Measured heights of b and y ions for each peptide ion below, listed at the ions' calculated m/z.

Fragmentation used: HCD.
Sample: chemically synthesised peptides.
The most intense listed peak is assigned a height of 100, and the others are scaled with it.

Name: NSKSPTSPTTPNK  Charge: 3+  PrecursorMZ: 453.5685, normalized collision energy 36
(147.113,9) y1;
(202.082,6) b2;
(261.156,16) y2;
(329.182,25) y6^2;
(330.177,8) b3;
(358.208,100) y3;
(417.209,21) b4;
(459.256,27) y4;
(514.262,2) b5;
(560.304,24) y5;
(615.310,4) b6;
(657.357,36) y6;
(702.342,4) b7;
(744.389,8) y7;
(845.436,2) y8;
(942.489,2) y9

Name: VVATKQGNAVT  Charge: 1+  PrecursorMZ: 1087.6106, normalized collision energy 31
(199.144,29) b2;
(270.181,37) b3;
(371.229,46) b4;
(499.324,28) b5;
(589.294,10) y6;
(627.382,100) b6;
(684.404,28) b7;
(717.389,32) y7;
(798.447,33) b8;
(818.437,24) y8;
(869.484,52) b9;
(889.474,19) y9;
(968.552,73) b10

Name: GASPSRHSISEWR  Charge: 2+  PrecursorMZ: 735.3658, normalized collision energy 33
(175.119,33) y1;
(361.198,100) y2;
(556.284,11) b6;
(627.821,11) y10^2;
(914.448,22) y7;
(1109.533,67) b11

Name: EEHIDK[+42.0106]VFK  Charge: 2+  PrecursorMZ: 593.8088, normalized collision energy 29
(147.113,26) y1;
(259.092,2) b2;
(294.181,39) y2;
(393.250,3) y3;
(396.151,31) b3;
(464.766,100) y7^2;
(509.235,4) b4;
(529.287,14) y8^2;
(563.355,16) y4;
(624.262,3) b5;
(678.382,49) y5;
(791.466,34) y6;
(794.368,14) b6;
(893.436,24) b7;
(928.525,13) y7;
(1040.505,8) b8

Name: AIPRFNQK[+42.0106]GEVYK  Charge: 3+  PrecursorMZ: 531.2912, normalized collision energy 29
(147.113,2) y1;
(185.128,5) b2;
(310.176,4) y2;
(409.245,2) y3;
(595.309,6) y5;
(704.373,100) y11^2;
(765.414,2) y6

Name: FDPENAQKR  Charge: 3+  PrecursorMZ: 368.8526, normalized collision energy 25
(175.119,5) y1;
(263.103,11) b2;
(303.214,1) y2;
(308.680,2) y5^2;
(373.201,4) y6^2;
(421.728,100) y7^2;
(431.272,3) y3;
(479.241,10) y8^2;
(502.310,4) y4;
(616.353,17) y5;
(745.395,10) y6

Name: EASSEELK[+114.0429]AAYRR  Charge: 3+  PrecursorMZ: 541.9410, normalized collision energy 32
(175.119,4) y1;
(201.087,5) b2;
(283.164,1) y4^2;
(318.682,5) y5^2;
(439.751,12) y6^2;
(496.293,27) y7^2;
(560.815,67) y8^2;
(625.336,65) y9^2;
(636.358,2) y5;
(668.852,69) y10^2;
(712.368,100) y11^2;
(747.887,14) y12^2

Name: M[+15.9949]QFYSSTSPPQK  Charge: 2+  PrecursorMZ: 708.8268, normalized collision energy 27
(147.113,5) y1;
(275.171,1) y2;
(276.101,78) b2;
(372.224,11) y3;
(423.170,64) b3;
(469.277,91) y4;
(556.309,17) y5;
(586.233,11) b4;
(657.357,11) y6;
(673.265,6) b5;
(744.389,29) y7;
(760.297,1) b6;
(831.421,73) y8;
(948.377,3) b8;
(994.484,96) y9;
(1141.552,100) y10;
(1269.611,5) y11

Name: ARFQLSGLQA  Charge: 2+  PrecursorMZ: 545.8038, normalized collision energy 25
(218.114,47) y2;
(228.146,4) b2;
(331.198,3) y3;
(352.198,2) b6^2;
(375.214,2) b3;
(380.709,21) b7^2;
(388.219,3) y4;
(437.251,53) b8^2;
(475.251,8) y5;
(501.280,23) b9^2;
(503.272,14) b4;
(616.357,32) b5;
(703.389,29) b6;
(760.410,85) b7;
(873.494,100) b8;
(1001.553,3) b9

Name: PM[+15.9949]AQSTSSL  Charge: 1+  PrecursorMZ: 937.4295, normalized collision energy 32
(219.134,5) y2;
(245.095,100) b2;
(316.133,57) b3;
(444.191,86) b4;
(494.246,8) y5;
(531.223,29) b5;
(622.304,7) y6;
(632.271,8) b6;
(693.341,10) y7;
(719.303,5) b7;
(806.335,4) b8